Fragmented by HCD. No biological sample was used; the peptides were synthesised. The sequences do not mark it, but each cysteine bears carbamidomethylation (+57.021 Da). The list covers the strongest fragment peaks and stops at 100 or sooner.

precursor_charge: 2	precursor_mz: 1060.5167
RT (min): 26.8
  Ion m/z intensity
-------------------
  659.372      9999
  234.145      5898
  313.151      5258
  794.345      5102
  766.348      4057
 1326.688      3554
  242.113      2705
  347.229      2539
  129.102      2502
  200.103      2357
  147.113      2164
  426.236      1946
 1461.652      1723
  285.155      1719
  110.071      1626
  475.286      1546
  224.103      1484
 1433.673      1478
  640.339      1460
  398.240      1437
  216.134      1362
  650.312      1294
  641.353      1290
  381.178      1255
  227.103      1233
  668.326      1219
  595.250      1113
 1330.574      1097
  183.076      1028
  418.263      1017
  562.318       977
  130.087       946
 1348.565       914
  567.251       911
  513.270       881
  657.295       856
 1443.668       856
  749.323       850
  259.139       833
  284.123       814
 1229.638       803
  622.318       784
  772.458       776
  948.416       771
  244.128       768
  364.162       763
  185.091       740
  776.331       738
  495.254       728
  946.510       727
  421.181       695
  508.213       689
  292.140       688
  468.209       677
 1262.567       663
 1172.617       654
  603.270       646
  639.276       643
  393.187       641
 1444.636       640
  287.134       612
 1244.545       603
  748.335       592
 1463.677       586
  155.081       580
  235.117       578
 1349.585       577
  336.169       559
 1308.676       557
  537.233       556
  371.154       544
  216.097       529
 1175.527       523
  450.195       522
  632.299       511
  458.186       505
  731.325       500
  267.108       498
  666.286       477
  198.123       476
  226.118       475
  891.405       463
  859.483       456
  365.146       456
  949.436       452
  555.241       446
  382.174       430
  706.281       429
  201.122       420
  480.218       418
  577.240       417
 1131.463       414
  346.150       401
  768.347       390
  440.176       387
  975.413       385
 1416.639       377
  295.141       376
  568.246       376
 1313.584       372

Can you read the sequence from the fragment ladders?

With m/z 1060.5167 and charge 2+, the precursor has a neutral mass of 2119.019 Da.

y ladder, read from the C-terminal end, beginning with water plus a proton (19.018):
y1 147.113: +128.095 = K
y2 234.145: +87.032 = S
y3 347.229: +113.084 = L/I
y4 418.263: +71.034 = A
y5 475.286: +57.023 = G
y6 562.318: +87.032 = S
y7 659.372: +97.054 = P
y8 772.458: +113.086 = L/I
y9 859.483: +87.025 = S
y10 946.510: +87.027 = S
y12 1172.617: +226.107 = perhaps E + P (order unknown)
y13 1229.638: +57.021 = G
y14 1326.688: +97.050 = P
MH+ minus the last y ion: 793.34 = a gap, left open

b-ion series, N-terminus onward, starting at 1.007 (a proton):
b2 200.103: +199.096 = perhaps A + Q (order unknown)
b3 287.134: +87.031 = S
b ion 657.295: +370.161 = a gap, left open
b ion 794.345: +137.050 = H
b ion 891.405: +97.060 = P
b ion 948.416: +57.011 = G
b ion 1348.565: +400.149 = a gap, left open
b ion 1461.652: +113.087 = L/I

These steps get as far as <gap 199.096>S<gap 370.161>HPG<gap 226.107>SSLPSGALSK, leaving the gaps open. I and L are not distinguished.

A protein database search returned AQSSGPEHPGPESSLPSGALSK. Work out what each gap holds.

199.096 = AQ (calculated 199.096)
370.161 = SGPE (calculated 370.149)
226.107 = PE (calculated 226.095)
Total: 2119.018 Da calculated, 2119.019 Da from the precursor.

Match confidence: 0.99
What each peak is:
m/z 110.07: imm(H)
m/z 129.10: y1-H2O
m/z 130.09: y1-NH3
m/z 147.11: y1
m/z 155.08: internal GP
m/z 183.08: b2-NH3
m/z 185.09: internal PS
m/z 200.10: b2
m/z 201.12: internal SL
m/z 216.10: internal QS
m/z 216.13: y2-H2O
m/z 224.10: internal SGP-H2O
m/z 227.10: internal PE
m/z 234.15: y2
m/z 235.12: internal HP
m/z 242.11: internal SGP
m/z 259.14: a3
m/z 267.11: internal EH
m/z 284.12: internal GPE
m/z 287.13: b3
m/z 292.14: internal HPG
m/z 313.15: internal PSGA
m/z 346.15: internal PEH-H2O
m/z 347.23: y3
m/z 364.16: internal PEH
m/z 371.15: internal SGPE
m/z 381.18: internal PGPE
m/z 418.26: y4
m/z 421.18: internal GPEH
m/z 426.24: internal PSGAL
m/z 468.21: internal PGPES
m/z 475.29: y5
m/z 513.27: internal PSGALS
m/z 555.24: internal PGPESS
m/z 562.32: y6
m/z 639.28: b7-H2O
m/z 641.35: y7-H2O
m/z 657.30: b7
m/z 659.37: y7
m/z 666.29: b14-NH3 2+
m/z 731.33: b15 2+
m/z 766.35: a8
m/z 772.46: y8
m/z 776.33: b8-H2O
m/z 794.35: b8
m/z 859.48: y9
m/z 891.41: b9
m/z 946.51: y10
m/z 948.42: b10
m/z 1172.62: y12
m/z 1229.64: y13
m/z 1308.68: y14-H2O
m/z 1326.69: y14
m/z 1330.57: b14-H2O
m/z 1348.57: b14
m/z 1433.67: a15
m/z 1443.67: b15-H2O
m/z 1444.64: b15-NH3
m/z 1461.65: b15